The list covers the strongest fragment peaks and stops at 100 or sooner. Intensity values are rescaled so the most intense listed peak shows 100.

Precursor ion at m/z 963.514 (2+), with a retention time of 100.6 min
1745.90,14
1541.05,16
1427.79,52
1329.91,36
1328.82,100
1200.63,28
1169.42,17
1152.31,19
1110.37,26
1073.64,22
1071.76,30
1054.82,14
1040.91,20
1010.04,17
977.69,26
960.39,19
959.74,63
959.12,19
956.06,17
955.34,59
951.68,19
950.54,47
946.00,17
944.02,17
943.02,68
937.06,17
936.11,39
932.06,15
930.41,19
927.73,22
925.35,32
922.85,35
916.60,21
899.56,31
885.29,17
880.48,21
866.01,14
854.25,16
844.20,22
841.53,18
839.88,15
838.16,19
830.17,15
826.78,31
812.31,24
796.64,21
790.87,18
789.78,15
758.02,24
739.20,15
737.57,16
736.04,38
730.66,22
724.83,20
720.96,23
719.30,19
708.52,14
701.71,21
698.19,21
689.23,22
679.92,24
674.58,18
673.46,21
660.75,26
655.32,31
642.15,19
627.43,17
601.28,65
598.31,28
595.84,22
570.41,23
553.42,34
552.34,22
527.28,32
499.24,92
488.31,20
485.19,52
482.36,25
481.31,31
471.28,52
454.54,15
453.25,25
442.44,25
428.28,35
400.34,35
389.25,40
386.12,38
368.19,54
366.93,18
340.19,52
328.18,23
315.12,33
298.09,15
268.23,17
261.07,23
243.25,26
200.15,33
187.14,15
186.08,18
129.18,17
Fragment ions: 1328.82 is y13+, 499.24 is b6+, 601.28 is y6+, 955.34 is parent-NH3++, 368.19 is b5-H2O+, 1427.79 is y14+, 471.28 is a6+ or y5-NH3+, 389.25 is y4+, 386.12 is b5+, 1329.91 is y13+ M+1, 200.15 is b3+, 655.32 is b8+, 481.31 is b6-H2O+, 1071.76 is y10+, 1200.63 is y11+, 598.31 is b7+, 243.25 is a4+ or y3-H2O+, 261.07 is y3+, 570.41 is a7+, 488.31 is y5+, 627.43 is a8+ or y12-H2O++, 129.18 is y1-H2O+
Hits:
1. AAGADIVGAEDLLEIVQGGK, almost certain, 98%
Modified residues: none | Share of listed intensity explained: 33% | Cleavages seen: 11 of 19

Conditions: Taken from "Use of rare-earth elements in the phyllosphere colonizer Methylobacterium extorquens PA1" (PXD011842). The sample was sourced from Methylorubrum extorquens PA1. Sample details: strain: PA1; material: bacterial cells; setting: in planta (Arabidopsis thaliana phyllosphere). The protease here was trypsin. Peptides were fragmented with HCD and the spectra were recorded on Orbitrap Fusion. MS2 resolution: low (0.5 m/z tolerance).